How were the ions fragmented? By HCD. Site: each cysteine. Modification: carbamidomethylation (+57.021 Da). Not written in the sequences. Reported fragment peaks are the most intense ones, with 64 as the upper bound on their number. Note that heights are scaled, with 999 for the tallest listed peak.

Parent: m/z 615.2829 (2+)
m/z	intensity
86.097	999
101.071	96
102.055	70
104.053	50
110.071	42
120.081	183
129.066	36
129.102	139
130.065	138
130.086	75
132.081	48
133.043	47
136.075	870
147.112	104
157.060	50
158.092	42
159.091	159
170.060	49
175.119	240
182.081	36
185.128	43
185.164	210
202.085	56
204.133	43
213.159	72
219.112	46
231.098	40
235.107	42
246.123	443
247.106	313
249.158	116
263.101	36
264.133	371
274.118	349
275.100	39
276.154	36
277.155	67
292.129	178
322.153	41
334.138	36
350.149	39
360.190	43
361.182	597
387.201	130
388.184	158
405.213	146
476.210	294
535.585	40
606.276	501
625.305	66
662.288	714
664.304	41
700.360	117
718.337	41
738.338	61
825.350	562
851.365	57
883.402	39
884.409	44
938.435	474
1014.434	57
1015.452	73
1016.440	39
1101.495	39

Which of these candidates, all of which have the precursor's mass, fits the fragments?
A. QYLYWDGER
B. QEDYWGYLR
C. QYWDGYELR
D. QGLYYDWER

A fits best.

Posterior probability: 99%
What each peak is:
86.097: L/I immonium
101.071: a1
102.055: E immonium
136.075: Y immonium
158.092: y1-NH3
159.091: W immonium
175.119: y1
249.158: YL-CO internal
264.133: a2
274.118: b2-H2O
275.100: b2-NH3
277.155: YL internal
292.129: b2
322.153: YW-CO internal
350.149: YW internal
361.182: y3
387.201: b3-H2O
388.184: b3-NH3
405.213: b3
476.210: y4
606.276: prec-H2O^2+
662.288: y5
825.350: y6
851.365: b6-H2O
938.435: y7
1101.495: y8